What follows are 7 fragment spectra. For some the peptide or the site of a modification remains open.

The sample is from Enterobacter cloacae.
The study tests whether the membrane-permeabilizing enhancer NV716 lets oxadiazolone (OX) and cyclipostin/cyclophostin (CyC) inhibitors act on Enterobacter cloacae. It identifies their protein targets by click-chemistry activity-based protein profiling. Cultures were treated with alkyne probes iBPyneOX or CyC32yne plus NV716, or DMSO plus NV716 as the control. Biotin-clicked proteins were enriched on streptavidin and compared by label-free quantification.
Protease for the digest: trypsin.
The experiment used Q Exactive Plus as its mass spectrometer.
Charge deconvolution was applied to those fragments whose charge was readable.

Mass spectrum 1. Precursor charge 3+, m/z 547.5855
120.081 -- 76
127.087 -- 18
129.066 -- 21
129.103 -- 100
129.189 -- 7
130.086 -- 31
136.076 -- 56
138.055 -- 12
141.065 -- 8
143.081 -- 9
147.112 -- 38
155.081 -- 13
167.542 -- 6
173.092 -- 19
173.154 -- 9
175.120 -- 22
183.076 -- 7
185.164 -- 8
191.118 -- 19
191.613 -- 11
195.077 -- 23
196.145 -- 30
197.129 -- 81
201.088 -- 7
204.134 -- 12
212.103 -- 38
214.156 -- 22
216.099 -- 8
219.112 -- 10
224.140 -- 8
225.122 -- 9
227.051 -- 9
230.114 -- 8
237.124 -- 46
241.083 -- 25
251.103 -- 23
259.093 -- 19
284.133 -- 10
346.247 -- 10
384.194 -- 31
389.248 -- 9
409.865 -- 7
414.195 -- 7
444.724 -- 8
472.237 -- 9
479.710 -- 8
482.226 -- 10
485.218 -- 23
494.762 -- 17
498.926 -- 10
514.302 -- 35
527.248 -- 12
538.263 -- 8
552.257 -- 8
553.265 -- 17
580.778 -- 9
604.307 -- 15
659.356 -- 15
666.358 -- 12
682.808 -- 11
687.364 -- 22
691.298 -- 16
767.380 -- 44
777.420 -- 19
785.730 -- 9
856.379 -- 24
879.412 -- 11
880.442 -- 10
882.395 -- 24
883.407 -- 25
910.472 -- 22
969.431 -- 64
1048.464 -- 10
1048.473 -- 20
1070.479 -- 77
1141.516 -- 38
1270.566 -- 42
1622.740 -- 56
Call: QIEEATSDYD[+57.0215]REK - 0.40 / QIEEATSDYDRE[+57.0215]K - 0.35
Peak annotations (top candidate):
147.112 → y1
604.307 → y4
767.380 → y5
384.194 → y5++
882.395 → y6
969.431 → y7
485.218 → y7++
1070.479 → y8
1141.516 → y9
1270.566 → y10
129.103 → y1-H2O
130.086 → y1-NH3
691.298 → y11-H2O++
224.140 → b2-H2O
225.122 → b2-NH3
482.226 → b4-H2O
553.265 → b5-H2O
856.379 → b8-H2O
214.156 → a2
136.076 → imm(Y)

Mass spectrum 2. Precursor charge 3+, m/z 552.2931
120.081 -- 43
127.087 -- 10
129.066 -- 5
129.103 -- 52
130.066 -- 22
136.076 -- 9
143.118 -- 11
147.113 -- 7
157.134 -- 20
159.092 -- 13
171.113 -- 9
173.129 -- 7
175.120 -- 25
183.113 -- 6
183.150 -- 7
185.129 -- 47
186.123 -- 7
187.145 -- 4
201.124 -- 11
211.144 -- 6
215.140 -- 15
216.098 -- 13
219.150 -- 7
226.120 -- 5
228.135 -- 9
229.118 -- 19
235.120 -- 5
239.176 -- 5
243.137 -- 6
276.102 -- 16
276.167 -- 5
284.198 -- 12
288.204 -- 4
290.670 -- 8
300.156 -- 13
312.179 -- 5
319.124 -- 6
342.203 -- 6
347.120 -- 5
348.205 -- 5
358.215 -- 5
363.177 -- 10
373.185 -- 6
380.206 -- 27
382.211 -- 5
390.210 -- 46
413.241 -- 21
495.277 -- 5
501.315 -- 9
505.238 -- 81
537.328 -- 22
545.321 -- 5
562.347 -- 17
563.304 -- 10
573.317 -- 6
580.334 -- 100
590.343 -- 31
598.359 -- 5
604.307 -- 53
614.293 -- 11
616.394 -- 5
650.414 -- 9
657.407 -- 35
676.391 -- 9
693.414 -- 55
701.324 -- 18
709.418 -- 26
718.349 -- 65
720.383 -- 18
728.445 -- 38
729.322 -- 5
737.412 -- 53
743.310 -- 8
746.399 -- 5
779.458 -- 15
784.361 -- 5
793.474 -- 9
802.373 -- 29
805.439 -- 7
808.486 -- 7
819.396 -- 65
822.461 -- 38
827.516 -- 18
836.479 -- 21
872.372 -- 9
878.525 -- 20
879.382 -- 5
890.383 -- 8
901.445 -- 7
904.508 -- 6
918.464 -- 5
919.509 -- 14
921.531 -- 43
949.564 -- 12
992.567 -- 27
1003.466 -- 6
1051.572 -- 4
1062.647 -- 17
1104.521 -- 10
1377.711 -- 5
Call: AK[+43.0058]HPLFVTNVDNTR - 0.85
Chemical formula: C72H115N23O22
Precursor mass error: -0.7 ppm
Peak annotations:
175.120 → y1
276.167 → y2
390.210 → y3
505.238 → y4
604.307 → y5
718.349 → y6
819.396 → y7
918.464 → y8
380.206 → b3
590.343 → b5
737.412 → b6
836.479 → b7
1051.572 → b9
373.185 → y3-NH3
701.324 → y6-NH3
802.373 → y7-NH3
901.445 → y8-NH3
226.120 → b2-NH3
363.177 → b3-NH3
573.317 → b5-NH3
720.383 → b6-NH3
919.509 → b8-H2O
562.347 → a5
709.418 → a6
808.486 → a7
348.205 → HPL internal
358.215 → PLF internal
120.081 → imm(F)

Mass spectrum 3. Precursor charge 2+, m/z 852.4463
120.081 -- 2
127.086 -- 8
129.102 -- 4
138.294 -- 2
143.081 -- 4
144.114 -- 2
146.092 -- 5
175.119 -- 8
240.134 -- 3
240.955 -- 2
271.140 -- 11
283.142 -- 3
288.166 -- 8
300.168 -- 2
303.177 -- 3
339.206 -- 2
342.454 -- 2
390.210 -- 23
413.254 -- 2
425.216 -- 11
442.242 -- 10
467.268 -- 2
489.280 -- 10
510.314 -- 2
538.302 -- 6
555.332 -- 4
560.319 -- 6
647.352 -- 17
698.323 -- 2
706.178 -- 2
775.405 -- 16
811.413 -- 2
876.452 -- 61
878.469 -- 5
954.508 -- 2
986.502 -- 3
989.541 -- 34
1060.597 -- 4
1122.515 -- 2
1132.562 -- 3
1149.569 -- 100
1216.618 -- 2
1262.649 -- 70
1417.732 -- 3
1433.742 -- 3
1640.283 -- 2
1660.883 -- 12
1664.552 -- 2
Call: AAQK[+43.0058]LC[+57.0215]ITQSAVSQR - 0.90
Chemical formula: C69H122N24O24S
Precursor mass error: -0.2 ppm
Organism: Enterobacter cloacae
Peak annotations:
175.119 → y1
303.177 → y2
390.210 → y3
489.280 → y4
560.319 → y5
647.352 → y6
775.405 → y7
876.452 → y8
989.541 → y9
1149.569 → y10
1262.649 → y11
1433.742 → y12
143.081 → b2
271.140 → b3
442.242 → b4
555.332 → b5
1132.562 → y10-NH3
425.216 → b4-NH3
538.302 → b5-NH3
698.323 → b6-NH3
811.413 → b7-NH3
300.168 → QK[+43.0058] internal
413.254 → QK[+43.0058]L internal

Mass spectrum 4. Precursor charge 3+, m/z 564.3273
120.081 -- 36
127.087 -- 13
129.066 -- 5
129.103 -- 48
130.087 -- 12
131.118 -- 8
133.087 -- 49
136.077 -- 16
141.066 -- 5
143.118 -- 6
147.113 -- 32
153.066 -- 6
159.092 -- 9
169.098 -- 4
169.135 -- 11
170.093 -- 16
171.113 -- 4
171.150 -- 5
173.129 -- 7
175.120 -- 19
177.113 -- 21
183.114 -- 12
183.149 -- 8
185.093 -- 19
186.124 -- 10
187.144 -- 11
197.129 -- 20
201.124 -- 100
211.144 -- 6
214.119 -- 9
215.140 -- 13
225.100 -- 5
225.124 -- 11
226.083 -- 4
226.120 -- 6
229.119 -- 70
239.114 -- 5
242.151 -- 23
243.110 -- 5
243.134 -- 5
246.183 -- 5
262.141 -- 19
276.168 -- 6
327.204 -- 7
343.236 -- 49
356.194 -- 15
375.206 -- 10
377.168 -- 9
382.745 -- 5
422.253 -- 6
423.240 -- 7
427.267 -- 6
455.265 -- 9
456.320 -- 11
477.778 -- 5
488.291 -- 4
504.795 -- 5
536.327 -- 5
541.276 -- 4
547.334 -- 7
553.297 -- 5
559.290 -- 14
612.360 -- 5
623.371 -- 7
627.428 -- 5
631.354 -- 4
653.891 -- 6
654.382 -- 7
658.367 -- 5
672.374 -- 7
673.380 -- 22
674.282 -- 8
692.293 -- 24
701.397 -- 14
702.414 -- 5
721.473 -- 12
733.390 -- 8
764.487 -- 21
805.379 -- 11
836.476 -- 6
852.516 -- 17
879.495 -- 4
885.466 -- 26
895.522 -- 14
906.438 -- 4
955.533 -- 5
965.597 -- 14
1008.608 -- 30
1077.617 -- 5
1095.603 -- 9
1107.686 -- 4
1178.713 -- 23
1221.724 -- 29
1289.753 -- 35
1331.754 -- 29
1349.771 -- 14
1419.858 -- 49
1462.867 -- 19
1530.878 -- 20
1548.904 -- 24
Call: VELQNVLMHK[+43.0058]LPVK - 0.90
Chemical formula: C76H131N21O20S
Precursor mass error: +0.0 ppm
Peak annotations:
147.113 → y1
246.183 → y2
343.236 → y3
456.320 → y4
627.428 → y5
764.487 → y6
382.745 → y6++
895.522 → y7
1008.608 → y8
1107.686 → y9
1221.724 → y10
1349.771 → y11
1462.867 → y12
488.291 → y12+++
229.119 → b2
129.103 → y1-H2O
130.087 → y1-NH3
201.124 → a2
327.204 → NVL internal
356.194 → LQN internal
422.253 → HK[+43.0058]L internal
455.265 → LQNV internal
553.297 → LMHK[+43.0058] internal

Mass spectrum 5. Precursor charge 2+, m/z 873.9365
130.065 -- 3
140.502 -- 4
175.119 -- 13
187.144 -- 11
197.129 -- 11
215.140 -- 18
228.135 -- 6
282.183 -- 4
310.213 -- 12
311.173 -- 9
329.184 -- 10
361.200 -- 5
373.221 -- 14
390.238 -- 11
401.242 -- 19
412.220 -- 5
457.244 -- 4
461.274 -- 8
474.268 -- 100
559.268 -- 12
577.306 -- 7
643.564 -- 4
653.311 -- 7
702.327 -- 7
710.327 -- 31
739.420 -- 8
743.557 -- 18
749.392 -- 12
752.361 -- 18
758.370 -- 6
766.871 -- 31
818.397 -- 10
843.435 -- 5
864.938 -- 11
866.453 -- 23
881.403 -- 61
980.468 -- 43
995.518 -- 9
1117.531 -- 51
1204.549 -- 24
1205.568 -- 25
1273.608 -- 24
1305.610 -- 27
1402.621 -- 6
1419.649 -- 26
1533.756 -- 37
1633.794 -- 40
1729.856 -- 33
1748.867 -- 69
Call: ITINTSHVEYDTPTR - 0.99
Chemical formula: C75H119N21O27
Precursor mass error: +0.0 ppm
Peak annotations:
175.119 → y1
373.221 → y3
474.268 → y4
752.361 → y6
881.403 → y7
980.468 → y8
1117.531 → y9
559.268 → y9++
1204.549 → y10
1305.610 → y11
653.311 → y11++
1419.649 → y12
710.327 → y12++
766.871 → y13++
1633.794 → y14
215.140 → b2
995.518 → b9
1273.608 → b11
457.244 → y4-NH3
1402.621 → y12-NH3
197.129 → b2-H2O
310.213 → b3-H2O
749.392 → b7-H2O
187.144 → a2
864.938 → parent-H2O++
228.135 → IN internal
311.173 → TIN-H2O internal
329.184 → TIN internal

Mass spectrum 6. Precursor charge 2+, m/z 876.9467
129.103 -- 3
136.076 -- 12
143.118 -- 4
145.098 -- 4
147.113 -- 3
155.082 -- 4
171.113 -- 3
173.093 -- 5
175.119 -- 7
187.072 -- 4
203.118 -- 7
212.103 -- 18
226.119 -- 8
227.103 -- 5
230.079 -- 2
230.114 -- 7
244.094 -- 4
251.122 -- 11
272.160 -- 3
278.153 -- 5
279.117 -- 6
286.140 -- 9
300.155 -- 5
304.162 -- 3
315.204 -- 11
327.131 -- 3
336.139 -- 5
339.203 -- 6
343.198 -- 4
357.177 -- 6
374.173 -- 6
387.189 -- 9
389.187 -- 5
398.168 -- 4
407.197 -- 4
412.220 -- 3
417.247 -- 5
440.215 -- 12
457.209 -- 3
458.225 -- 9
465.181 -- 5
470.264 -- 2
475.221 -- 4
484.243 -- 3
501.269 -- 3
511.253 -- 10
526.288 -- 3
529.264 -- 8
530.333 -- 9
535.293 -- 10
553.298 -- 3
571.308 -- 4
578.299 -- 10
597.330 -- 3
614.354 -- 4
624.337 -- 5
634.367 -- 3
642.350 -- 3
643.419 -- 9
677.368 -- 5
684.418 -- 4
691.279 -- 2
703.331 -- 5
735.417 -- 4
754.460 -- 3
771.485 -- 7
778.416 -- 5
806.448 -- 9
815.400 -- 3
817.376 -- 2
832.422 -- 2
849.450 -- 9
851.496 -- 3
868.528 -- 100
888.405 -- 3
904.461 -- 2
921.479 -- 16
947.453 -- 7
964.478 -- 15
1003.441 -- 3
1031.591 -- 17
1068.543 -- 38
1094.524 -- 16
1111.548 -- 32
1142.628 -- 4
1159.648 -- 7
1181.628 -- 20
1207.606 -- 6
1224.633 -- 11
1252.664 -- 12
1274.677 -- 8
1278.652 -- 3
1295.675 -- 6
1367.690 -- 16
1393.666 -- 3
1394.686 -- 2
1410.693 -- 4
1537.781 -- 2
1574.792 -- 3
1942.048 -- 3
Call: ATGLDALFDATVK[+43.0058]EMK - 0.90
Chemical formula: C76H125N19O26S
Precursor mass error: +1.4 ppm
Organism: Enterobacter cloacae
Peak annotations:
147.113 → y1
278.153 → y2
407.197 → y3
578.299 → y4
677.368 → y5
778.416 → y6
849.450 → y7
964.478 → y8
1111.548 → y9
1224.633 → y10
1295.675 → y11
1410.693 → y12
173.093 → b2
230.114 → b3
343.198 → b4
458.225 → b5
529.264 → b6
642.350 → b7
129.103 → y1-H2O
389.187 → y3-H2O
832.422 → y7-NH3
947.453 → y8-NH3
1094.524 → y9-NH3
1207.606 → y10-NH3
1278.652 → y11-NH3
1393.666 → y12-NH3
155.082 → b2-H2O
212.103 → b3-H2O
440.215 → b5-H2O
511.253 → b6-H2O
624.337 → b7-H2O
145.098 → a2
315.204 → a4
501.269 → a6
614.354 → a7
272.160 → TGL internal
286.140 → GLD internal
300.155 → LDA internal
357.177 → GLDA internal
387.189 → TGLD internal

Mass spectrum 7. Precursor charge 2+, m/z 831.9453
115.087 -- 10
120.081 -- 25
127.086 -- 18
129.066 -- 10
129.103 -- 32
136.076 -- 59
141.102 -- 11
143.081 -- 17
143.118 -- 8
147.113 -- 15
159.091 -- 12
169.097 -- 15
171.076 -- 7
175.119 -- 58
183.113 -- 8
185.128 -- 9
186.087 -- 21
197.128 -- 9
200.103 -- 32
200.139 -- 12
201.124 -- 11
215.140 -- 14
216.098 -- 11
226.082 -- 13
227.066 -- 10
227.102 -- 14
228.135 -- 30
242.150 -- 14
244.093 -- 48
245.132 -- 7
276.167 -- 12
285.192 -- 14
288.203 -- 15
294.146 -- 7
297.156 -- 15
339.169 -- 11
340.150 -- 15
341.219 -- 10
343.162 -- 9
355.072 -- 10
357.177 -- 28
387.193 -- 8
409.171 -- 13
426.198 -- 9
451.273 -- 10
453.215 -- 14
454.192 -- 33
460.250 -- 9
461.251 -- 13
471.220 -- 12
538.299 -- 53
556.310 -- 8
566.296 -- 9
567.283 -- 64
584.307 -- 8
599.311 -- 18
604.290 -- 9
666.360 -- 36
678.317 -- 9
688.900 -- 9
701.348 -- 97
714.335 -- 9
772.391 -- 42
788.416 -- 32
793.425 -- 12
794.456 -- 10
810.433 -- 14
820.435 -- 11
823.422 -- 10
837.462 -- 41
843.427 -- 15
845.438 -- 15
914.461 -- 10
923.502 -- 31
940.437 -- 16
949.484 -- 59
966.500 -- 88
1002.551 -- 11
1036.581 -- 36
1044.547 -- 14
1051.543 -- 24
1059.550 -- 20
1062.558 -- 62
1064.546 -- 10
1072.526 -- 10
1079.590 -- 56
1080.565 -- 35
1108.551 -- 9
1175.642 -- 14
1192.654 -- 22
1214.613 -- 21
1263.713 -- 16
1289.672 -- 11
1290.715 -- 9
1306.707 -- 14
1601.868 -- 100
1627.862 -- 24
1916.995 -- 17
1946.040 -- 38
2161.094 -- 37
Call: QDLNLLEK[+43.0058]QSYLR - 0.90
Chemical formula: C72H119N21O24
Precursor mass error: +1.4 ppm
Peak annotations:
175.119 → y1
288.203 → y2
451.273 → y3
538.299 → y4
666.360 → y5
837.462 → y6
966.500 → y7
1079.590 → y8
1192.654 → y9
1306.707 → y10
244.093 → b2
357.177 → b3
471.220 → b4
584.307 → b5
820.435 → y6-NH3
949.484 → y7-NH3
1062.558 → y8-NH3
1175.642 → y9-NH3
1289.672 → y10-NH3
226.082 → b2-H2O
227.066 → b2-NH3
339.169 → b3-H2O
340.150 → b3-NH3
453.215 → b4-H2O
454.192 → b4-NH3
566.296 → b5-H2O
567.283 → b5-NH3
1108.551 → b9-NH3
216.098 → a2
556.310 → a5
823.422 → parent-NH3++
200.139 → LN-CO internal
228.135 → LN internal
341.219 → LNL internal
343.162 → DLN internal
136.076 → imm(Y)